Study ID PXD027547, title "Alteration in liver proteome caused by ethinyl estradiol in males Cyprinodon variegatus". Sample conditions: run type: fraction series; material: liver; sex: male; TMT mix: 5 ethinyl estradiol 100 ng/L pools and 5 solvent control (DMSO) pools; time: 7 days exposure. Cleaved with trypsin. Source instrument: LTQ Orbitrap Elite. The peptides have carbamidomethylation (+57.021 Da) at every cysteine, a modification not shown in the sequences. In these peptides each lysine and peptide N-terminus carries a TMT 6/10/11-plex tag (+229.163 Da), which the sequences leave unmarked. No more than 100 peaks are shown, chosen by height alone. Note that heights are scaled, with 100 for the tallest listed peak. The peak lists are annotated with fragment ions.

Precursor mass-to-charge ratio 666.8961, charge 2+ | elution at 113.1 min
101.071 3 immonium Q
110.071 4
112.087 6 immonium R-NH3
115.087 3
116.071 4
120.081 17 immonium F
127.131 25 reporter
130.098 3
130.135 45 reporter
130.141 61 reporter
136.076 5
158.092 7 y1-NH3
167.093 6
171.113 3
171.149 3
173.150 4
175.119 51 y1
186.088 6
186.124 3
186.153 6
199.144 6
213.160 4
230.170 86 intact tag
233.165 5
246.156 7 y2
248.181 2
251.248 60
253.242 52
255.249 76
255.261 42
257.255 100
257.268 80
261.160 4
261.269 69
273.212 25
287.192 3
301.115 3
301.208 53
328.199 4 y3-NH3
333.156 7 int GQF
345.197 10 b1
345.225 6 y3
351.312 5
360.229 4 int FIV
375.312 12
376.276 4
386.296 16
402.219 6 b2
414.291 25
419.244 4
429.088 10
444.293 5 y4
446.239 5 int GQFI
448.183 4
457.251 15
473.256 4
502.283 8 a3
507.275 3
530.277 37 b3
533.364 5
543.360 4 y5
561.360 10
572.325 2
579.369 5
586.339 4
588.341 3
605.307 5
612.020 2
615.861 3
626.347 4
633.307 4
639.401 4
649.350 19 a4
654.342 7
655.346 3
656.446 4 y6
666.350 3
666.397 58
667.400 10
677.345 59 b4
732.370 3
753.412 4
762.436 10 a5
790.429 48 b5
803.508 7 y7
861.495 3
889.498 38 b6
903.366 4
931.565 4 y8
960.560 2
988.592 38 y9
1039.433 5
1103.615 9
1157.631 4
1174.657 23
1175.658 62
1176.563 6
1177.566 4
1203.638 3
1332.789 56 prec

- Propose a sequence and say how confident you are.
  DGQFIVVVAR - firm

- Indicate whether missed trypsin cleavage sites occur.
  No missed sites.